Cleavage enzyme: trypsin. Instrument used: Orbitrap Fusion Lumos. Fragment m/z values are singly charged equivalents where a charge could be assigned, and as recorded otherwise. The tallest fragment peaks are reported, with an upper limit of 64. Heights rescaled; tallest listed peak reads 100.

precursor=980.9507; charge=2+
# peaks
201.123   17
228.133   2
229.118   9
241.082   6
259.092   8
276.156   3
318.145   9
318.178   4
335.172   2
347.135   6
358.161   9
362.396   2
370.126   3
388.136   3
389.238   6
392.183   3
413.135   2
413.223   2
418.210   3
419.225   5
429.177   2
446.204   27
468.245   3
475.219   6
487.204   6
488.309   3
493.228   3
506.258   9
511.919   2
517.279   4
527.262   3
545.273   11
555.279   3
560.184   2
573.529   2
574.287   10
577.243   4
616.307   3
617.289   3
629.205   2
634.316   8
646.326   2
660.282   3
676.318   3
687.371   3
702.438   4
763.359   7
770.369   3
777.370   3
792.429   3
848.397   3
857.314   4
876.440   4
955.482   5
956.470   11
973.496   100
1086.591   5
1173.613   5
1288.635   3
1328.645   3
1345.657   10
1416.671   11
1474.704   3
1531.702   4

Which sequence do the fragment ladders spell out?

The 2+ precursor at m/z 980.9507 corresponds to a neutral mass of 1959.887 Da.

Start at 19.018 (water plus a proton) and follow the y series from the C-terminus:
y(n) 318.178: +299.160 = a gap that could be L/I + W
y(n) 419.225: +101.047 = T
y(n) 506.258: +87.033 = S
y(n) 634.316: +128.058 = Q
y(n) 763.359: +129.043 = E
y(n) 876.440: +113.081 = L/I
y(n) 973.496: +97.056 = P
y(n) 1173.613: +200.117 = a gap that could be L/I + S, or T + V
y(n) 1288.635: +115.022 = D
y(n) 1345.657: +57.022 = G
y(n) 1474.704: +129.047 = E
Delta mass, final y ion to intact peptide (MH+): 486.19 = a stretch that the mass alone does not identify

Beginning at a proton (1.007), read the b ions from the N-terminus:
b2 229.118: +228.111 = a gap that could be D + L/I, or E + V, or M + P
b3 358.161: +129.043 = E
b4 487.204: +129.043 = E

So far the sequence reads [gap 228.111]EEEGD[gap 200.117]PLEQST[gap 299.160], with masses in place of the unread parts. L stands for leucine or isoleucine, which have the same mass.

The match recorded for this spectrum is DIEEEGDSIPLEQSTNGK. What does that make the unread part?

Gap 228.111 -> DI (228.111)
Gap 200.117 -> SI (200.116)
Gap 299.160 -> NGK (299.159)
Calculated mass 1959.891 Da; observed 1959.887 Da.

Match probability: 99%
Assigned peaks:
201.123  a2
229.118  b2
241.082  internal EE-H2O
259.092  internal EE
318.178  y3
358.161  b3
370.126  internal EEE-H2O
388.136  internal EEE
419.225  y4
468.245  internal PLEQ
487.204  b4
506.258  y5
555.279  internal PLEQS
616.307  y6-H2O
617.289  y6-NH3
634.316  y6
763.359  y7
857.314  b8-H2O
876.440  y8
955.482  y9-H2O
956.470  y9-NH3
973.496  y9
1173.613  y11
1288.635  y12
1328.645  y13-NH3
1345.657  y13
1474.704  y14